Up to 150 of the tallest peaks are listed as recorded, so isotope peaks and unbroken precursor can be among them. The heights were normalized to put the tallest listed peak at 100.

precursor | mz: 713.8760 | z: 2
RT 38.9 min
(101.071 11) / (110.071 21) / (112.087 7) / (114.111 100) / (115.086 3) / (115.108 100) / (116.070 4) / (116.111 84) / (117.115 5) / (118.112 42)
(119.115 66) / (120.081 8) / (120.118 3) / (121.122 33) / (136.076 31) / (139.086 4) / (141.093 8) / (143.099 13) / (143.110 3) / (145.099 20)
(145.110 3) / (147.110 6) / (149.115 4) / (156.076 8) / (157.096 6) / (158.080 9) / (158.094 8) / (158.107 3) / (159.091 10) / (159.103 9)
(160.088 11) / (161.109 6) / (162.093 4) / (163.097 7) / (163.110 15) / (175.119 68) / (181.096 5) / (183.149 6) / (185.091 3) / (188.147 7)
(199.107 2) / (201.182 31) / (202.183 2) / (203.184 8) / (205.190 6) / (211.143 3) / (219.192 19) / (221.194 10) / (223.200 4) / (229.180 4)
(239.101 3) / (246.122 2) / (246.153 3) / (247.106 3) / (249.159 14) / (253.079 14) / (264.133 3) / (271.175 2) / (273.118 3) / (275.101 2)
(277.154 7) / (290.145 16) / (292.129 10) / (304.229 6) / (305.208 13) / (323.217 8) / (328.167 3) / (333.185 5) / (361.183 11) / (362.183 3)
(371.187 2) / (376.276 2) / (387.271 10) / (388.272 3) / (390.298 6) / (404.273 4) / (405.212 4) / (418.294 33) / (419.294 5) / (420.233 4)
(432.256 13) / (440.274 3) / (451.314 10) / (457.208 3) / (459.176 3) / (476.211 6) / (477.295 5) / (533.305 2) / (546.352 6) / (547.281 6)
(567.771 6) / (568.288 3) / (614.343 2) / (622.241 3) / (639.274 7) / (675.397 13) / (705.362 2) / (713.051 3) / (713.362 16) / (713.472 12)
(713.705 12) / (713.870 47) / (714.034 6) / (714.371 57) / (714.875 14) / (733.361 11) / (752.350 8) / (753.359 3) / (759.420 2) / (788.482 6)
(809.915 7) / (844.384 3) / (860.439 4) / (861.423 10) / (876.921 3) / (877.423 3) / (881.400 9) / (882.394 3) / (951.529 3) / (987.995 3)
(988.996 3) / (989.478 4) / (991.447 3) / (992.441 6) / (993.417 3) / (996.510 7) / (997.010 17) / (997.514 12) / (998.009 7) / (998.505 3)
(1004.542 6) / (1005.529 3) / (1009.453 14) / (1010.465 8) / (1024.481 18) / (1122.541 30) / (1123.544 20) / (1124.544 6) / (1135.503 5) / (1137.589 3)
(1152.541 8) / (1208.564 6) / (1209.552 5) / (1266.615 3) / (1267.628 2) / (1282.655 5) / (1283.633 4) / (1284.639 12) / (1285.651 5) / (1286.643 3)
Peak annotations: 101.071 [immonium Q], 112.087 [immonium R-NH3], 114.111 [tag reporter], 115.108 [tag reporter], 116.111 [tag reporter], 117.115 [tag reporter], 118.112 [tag reporter], 119.115 [tag reporter], 120.118 [tag reporter], 121.122 [tag reporter], 136.076 [immonium Y], 158.094 [y1-NH3], 175.119 [y1], 273.118 [y2-NH3], 290.145 [y2], 390.298 [a1], 418.294 [b1], 419.294 [b1 isotope], 459.176 [y4-NH3], 476.211 [y4], 546.352 [b2], 622.241 [y5-NH3], 639.274 [y5], 675.397 [b3], 705.362 [parent-NH3 2+], 752.350 [y6], 753.359 [y6 isotope], 788.482 [b4], 881.400 [y7], 951.529 [b5], 991.447 [y8-H2O], 992.441 [y8-NH3], 1009.453 [y8], 1010.465 [y8 isotope], 1137.589 [b7]
Candidate: [iTRAQ8plex]-LQEIYGEDR [99%]
Modifications: an iTRAQ 8-plex tag on the N-terminus; Chemical formula: C55[13C]7H99N16[15N]O21; Monoisotopic mass: 1425.7407 Da; Error: -2.3 ppm; Explained intensity: 44%; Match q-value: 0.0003; Protein: Dolichol-phosphate mannosyltransferase subunit 1 (C7M84_017724, A0A3R7MKT4); Protein's organism: Penaeus vannamei; Order not shown by the fragments: G6-E7

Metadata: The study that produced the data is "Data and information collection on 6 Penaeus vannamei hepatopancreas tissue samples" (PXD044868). Sample species: Penaeus vannamei. The sample: material: hepatopancreas; treatment: white spot syndrome virus infection; time: 12 h post infection. The proteins underwent trypsin digestion. MS instrument: Q Exactive HF.